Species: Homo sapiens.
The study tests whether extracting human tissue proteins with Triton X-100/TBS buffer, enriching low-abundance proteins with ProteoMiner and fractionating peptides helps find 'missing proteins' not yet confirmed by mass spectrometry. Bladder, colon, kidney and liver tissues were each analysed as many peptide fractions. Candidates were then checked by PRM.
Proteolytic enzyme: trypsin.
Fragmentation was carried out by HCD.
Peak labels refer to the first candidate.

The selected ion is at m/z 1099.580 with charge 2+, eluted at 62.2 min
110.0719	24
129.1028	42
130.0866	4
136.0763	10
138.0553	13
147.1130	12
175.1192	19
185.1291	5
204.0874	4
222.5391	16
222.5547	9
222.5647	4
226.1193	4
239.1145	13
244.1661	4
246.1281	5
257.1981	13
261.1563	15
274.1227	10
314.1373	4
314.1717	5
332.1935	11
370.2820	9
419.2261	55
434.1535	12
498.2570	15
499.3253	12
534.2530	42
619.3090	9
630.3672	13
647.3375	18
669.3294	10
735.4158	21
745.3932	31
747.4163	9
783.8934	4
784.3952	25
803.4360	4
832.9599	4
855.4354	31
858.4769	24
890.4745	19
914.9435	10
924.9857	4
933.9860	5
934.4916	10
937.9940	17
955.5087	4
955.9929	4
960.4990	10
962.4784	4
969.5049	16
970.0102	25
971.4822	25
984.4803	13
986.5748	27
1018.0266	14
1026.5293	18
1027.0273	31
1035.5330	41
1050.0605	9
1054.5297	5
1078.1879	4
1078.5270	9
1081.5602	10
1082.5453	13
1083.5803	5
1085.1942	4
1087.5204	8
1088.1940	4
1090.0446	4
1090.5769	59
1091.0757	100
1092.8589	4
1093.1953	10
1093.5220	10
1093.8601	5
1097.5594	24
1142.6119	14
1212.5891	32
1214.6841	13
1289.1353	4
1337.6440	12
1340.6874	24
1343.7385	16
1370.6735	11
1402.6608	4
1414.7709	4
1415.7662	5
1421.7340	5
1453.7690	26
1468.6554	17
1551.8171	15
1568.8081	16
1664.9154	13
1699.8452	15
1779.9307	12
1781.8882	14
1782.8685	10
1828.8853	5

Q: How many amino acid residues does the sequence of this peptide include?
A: Peptide length = 19 residues.

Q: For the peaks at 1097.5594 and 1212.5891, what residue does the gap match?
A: Here the gap is 115.0297, a match for aspartate (D) with its residue mass of 115.0269.

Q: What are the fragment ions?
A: 147.1130 = y(1), 261.1563 = y(2), 332.1935 = y(3), 419.2261 = y(4), 534.2530 = y(5), 647.3375 = y(6), 784.3952 = y(7), 855.4354 = y(8), 984.4803 = y(9), 1097.5594 = y(10), 1212.5891 = y(11), 1340.6874 = y(12), 1453.7690 = y(13), 1568.8081 = y(14), 1699.8452 = y(15), 1828.8853 = y(16), 914.9435 = y(16)^2, 971.4822 = y(17)^2, 1035.5330 = y(18)^2, 257.1981 = b(2), 370.2820 = b(3), 499.3253 = b(4), 630.3672 = b(5), 745.3932 = b(6), 858.4769 = b(7), 986.5748 = b(8), 1214.6841 = b(10), 1343.7385 = b(11), 1414.7709 = b(12), 1551.8171 = b(13), 1664.9154 = b(14), 832.9599 = b(14)^2, 1779.9307 = b(15), 890.4745 = b(15)^2, 933.9860 = b(16)^2, 969.5049 = b(17)^2, 1026.5293 = b(18)^2, 129.1028 = y(1)-H2O, 130.0866 = y(1)-NH3, 962.4784 = y(17)-H2O^2, 1027.0273 = y(18)-NH3^2, 1083.5803 = b(9)-H2O, 924.9857 = b(16)-H2O^2, 960.4990 = b(17)-H2O^2, 1090.5769 = precursor-H2O^2, 1091.0757 = precursor-NH3^2, 314.1717 = int(LEA), 110.0719 = immonium H, 934.4916 = b(16)^2 13C, 970.0102 = b(17)^2 13C, 1415.7662 = b(12) 13C

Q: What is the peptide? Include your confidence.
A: KKLEMDLKDLEAHIDSANK, 0.99

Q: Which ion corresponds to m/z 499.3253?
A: m/z 499.3253 corresponds to b(4), i.e. the first 4 residues (KKLE), charge 1+.